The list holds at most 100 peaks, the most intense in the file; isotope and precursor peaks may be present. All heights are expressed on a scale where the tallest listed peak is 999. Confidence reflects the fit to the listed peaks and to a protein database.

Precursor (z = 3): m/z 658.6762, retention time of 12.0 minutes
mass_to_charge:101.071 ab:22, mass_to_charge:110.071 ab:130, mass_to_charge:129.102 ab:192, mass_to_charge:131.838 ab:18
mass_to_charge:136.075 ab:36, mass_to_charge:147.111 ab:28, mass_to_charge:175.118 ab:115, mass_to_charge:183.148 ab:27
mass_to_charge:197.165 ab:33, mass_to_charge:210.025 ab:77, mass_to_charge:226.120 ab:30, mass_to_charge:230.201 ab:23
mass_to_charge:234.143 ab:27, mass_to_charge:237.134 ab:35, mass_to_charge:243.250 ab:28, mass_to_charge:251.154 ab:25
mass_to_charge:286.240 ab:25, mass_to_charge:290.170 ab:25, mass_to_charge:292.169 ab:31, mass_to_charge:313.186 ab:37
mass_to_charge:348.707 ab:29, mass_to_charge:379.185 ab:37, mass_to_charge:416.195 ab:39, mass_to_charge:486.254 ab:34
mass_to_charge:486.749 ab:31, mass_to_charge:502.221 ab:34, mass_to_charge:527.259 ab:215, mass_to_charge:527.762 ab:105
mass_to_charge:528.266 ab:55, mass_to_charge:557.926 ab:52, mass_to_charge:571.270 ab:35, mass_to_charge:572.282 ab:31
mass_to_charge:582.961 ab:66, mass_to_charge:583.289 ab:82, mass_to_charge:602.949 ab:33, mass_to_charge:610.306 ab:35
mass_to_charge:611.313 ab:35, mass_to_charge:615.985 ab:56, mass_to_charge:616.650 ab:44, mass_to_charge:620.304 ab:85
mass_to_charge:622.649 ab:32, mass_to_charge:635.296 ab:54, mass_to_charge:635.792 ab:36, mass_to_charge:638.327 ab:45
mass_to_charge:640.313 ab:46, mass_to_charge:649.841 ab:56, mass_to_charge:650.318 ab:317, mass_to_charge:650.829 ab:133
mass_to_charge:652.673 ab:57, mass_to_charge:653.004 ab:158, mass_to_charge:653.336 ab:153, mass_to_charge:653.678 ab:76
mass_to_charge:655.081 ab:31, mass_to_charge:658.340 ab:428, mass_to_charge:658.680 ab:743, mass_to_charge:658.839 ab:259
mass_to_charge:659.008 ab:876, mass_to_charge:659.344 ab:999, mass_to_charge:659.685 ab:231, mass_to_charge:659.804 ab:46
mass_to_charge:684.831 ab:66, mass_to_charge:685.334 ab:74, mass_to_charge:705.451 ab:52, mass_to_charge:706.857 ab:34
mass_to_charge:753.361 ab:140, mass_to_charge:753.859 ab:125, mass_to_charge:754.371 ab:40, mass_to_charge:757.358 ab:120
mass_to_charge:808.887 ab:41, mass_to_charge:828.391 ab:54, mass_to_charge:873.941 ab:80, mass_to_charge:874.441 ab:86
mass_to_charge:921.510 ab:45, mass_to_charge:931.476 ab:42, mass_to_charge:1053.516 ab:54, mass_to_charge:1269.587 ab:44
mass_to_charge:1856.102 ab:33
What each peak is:
175.118 → y1 +R
620.304 → y5
757.358 → y6 +H
379.185 → y6²⁺
828.391 → y7 +A
1053.516 → y9 +PQ
527.259 → y9²⁺
1269.587 → y11 +SE
635.296 → y11²⁺
684.831 → y12²⁺ +V
753.361 → y13²⁺ +H
873.941 → y15²⁺ +LQ
582.961 → y15³⁺
615.985 → y16³⁺ +V
705.451 → b6
921.510 → b8 +SE
808.887 → y14-NH3²⁺
652.673 → p-H2O³⁺
653.004 → p-NH3³⁺
658.680 → p³⁺
226.120 → internal PQ
237.134 → internal HV
101.071 → imm Q
110.071 → imm H
527.762 → y9²⁺ 13C
528.266 → y9²⁺ 13C2
635.792 → y11²⁺ 13C
653.336 → p-NH3³⁺ 13C
685.334 → y12²⁺ 13C
753.859 → y13²⁺ 13C
874.441 → y15²⁺ 13C
Candidate: KVLQHVSEPQAHQESTR (0.99)
Precursor error: -0.6 ppm; Protein: Sperm acrosome-associated protein 9 (SPACA9, Q96E40); Protein's organism: Homo sapiens; Residues whose order the peaks leave open: L3-Q4, S7-E8, P9-Q10, Q13-T16

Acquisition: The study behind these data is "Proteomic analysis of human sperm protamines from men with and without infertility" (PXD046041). The sample originates from Homo sapiens. Cleavage enzyme: trypsin. Mass spectrometer used: Orbitrap Fusion Lumos.